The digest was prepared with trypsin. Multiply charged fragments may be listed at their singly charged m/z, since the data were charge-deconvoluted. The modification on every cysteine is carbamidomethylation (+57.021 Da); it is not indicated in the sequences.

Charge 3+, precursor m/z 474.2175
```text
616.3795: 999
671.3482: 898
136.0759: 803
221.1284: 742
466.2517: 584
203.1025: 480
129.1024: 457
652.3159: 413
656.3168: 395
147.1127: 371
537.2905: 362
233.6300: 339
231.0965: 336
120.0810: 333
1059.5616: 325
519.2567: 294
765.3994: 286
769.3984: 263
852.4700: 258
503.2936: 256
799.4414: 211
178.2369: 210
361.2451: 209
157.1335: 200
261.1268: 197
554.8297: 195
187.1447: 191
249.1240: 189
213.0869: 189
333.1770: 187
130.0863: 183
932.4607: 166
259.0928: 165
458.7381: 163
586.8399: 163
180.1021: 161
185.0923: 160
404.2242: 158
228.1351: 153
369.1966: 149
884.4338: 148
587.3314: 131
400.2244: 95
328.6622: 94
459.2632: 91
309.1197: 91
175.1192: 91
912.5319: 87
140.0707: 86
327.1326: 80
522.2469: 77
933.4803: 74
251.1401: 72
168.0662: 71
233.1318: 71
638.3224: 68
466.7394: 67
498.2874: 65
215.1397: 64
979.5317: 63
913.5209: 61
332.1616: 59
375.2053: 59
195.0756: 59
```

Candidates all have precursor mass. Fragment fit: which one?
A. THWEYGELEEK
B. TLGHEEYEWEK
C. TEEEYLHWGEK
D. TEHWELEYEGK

Answer: C, TEEEYLHWGEK.

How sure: 0.99
Assignments: 147.11 (y1+ +K), 333.18 (y3+ +GE), 519.26 (y4+ +W), 656.32 (y5+ +H), 328.66 (y5++), 769.40 (y6+ +L), 932.46 (y7+ +Y), 466.74 (y7++), 231.10 (b2+ +TE), 129.10 (y1-H2O+), 130.09 (y1-NH3+), 522.25 (y8-H2O++), 213.09 (b2-H2O+), 203.10 (a2+), 136.08 (immonium Y)